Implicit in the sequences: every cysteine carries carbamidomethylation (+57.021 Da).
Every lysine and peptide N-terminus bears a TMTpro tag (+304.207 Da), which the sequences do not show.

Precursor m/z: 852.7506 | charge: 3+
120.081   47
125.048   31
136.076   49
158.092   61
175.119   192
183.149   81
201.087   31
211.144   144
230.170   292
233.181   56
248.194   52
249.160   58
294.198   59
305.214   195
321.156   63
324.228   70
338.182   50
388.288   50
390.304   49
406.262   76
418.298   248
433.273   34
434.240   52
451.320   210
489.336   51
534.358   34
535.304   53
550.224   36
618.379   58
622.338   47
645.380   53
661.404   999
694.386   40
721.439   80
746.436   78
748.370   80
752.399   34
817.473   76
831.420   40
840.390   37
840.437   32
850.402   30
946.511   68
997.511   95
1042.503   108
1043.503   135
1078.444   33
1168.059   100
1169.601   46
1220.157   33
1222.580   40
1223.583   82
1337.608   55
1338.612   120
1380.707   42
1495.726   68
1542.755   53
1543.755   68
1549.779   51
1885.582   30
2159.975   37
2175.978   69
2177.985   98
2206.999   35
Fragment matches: 451.320 y1+ +K, 418.298 b1+ +L, 489.336 b2+ +A, 618.379 b3+ +E, 746.436 b4+ +Q, 817.473 b5+ +A, 946.511 b6+ +E, 1380.707 b9+ +RYD, 1495.726 b10+ +D, 748.370 b10++, 997.511 y6-CH4SO+, 1043.503 y6-H2O+, 390.304 a1+, 831.420 parent-CH4SO+++, 550.224 int(RYDD), 136.076 Imm-Y, 305.214 tag ion
Interpretation: LAEQAERYDDM(ox)ATCMK [55%]; LAEQAERYDDMATCM(ox)K [40%]
The fragments leave the site open.
From protein: 14-3-3 protein theta (Ywhaq, P68255)
Residues: 12-27
Organism: Rattus norvegicus

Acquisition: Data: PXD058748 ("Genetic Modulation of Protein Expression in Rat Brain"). Organism: Rattus norvegicus. Sample conditions: material: whole brain. Proteins were proteolysed with trypsin. The measurements used Orbitrap Fusion as the mass spectrometer and HCD for fragmentation.